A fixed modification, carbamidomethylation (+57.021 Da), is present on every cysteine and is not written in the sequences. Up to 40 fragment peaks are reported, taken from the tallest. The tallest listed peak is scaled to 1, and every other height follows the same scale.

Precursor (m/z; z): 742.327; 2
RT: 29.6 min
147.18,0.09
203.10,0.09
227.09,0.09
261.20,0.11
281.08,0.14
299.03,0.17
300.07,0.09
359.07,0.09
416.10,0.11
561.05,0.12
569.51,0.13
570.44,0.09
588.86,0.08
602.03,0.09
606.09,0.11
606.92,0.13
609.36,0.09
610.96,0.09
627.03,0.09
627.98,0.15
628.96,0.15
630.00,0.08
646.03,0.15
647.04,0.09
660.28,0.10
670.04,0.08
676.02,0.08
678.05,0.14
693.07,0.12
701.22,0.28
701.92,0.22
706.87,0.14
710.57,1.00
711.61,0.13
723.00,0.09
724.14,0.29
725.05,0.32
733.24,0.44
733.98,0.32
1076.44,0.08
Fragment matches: 147.18 [y1+ +K] | 261.20 [y2+ +N] | 678.05 [y10++] | 1076.44 [b8+] | 203.10 [a2+] | 733.24 [precursor-H2O++]
Proposed sequence: ETDW[Dioxidation]VRQEM[Oxidation]NK 85%
Mods: dioxidation on W4 and oxidation on M9
Monoisotopic mass: 1482.6409 Da
Explained intensity: 15%
Bond coverage: 4 of 10
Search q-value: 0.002
Neutral mass: 1482.639 Da
Residues the ladder does not order: T2-E8

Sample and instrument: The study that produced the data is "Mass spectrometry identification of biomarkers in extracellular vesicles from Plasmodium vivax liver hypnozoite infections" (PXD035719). The sample: material: plasma extracellular vesicles. Proteins were proteolysed with trypsin. Acquired on Orbitrap Fusion Lumos with HCD. Fragment tolerance: 0.5 m/z.